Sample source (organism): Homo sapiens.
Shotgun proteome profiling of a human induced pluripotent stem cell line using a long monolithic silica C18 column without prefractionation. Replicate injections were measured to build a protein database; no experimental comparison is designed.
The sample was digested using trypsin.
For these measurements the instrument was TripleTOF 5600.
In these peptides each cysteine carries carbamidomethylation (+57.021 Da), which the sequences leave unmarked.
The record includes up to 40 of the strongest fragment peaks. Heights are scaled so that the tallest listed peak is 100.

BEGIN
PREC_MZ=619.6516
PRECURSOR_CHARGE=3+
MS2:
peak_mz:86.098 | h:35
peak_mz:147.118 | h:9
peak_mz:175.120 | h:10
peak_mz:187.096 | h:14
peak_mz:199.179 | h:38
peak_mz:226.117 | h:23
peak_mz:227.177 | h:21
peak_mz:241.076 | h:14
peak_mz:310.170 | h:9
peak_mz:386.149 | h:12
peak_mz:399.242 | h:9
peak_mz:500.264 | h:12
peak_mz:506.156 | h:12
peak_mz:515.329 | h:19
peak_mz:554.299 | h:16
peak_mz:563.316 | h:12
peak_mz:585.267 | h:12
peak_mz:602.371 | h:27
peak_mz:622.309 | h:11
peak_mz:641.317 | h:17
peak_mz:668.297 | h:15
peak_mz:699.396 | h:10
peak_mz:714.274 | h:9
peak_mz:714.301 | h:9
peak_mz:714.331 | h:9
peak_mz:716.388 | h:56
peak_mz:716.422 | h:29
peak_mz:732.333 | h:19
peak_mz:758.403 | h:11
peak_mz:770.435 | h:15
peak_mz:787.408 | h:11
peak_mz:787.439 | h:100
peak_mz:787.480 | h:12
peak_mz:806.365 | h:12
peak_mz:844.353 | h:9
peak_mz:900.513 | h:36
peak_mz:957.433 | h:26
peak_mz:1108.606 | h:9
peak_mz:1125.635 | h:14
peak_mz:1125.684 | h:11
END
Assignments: y7 787.44; a2 199.18; y8 900.51; L/I immonium 86.10; y5 602.37; b8 957.43; PQ internal 226.12; b2 227.18; b6 732.33; y4 515.33; y10 1125.64; CPQ internal 386.15; y10(2+) 563.32; EESC internal 506.16; y1 175.12; y10-NH3 1108.61; y3-NH3 399.24; b6-H2O 714.30
Match: LIEESCPQLANSVQIR (90%)
Elemental formula: C78H133N23O27S
Precursor mass error: -7.1 ppm
Matched intensity: 57%
Backbone bonds with an ion: 7 of 15
Protein: Anaphase-promoting complex subunit 5 (ANAPC5, Q9UJX4)
Organism: Homo sapiens
Observed mass: 1855.933 Da
Order not shown by the fragments: E3-C6, P7-Q8, A10-N11, V13-I15